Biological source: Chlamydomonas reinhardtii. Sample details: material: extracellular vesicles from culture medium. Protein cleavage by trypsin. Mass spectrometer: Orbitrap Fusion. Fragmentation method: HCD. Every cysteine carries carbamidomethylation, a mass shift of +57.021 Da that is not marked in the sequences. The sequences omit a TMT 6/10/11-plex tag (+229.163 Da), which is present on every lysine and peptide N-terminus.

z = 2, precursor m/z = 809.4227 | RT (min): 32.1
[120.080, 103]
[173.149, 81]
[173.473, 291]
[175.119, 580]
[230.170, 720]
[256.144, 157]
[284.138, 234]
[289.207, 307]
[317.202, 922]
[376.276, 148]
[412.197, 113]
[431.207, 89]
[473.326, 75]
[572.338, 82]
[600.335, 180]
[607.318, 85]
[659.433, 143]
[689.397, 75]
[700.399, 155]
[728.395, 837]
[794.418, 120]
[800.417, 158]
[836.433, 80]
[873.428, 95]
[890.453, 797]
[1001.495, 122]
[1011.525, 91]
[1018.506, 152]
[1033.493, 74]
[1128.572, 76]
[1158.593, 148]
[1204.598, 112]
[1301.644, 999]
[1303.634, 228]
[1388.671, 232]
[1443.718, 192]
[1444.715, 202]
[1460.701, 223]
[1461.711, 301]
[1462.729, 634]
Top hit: SPWQPWFVADR
Estimated confidence: secure
Elemental formula: C75[13C]4H109N18[15N]O18; Monoisotopic mass: 1616.8303 Da; Cleavages seen: 7 of 10; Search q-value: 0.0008; Order not shown by the fragments: P5-W6, V8-D10
Peak labels: Imm-F = 120.08, y1 = 175.12, cleaved tag = 230.17, internal PW-CO = 256.14, internal PW = 284.14, a1 = 289.21, b1 = 317.20, internal PWQ = 412.20, internal PWF = 431.21, a3 = 572.34, b3 = 600.34, y5 = 607.32, a4 = 700.40, b4 = 728.40, prec-H2O++ = 800.42, y7-NH3 = 873.43, y7 = 890.45, b6 = 1011.53, y8 = 1018.51, b7 = 1158.59, y9 = 1204.60, y10 = 1301.64, b10 = 1443.72, b10 isotope = 1444.72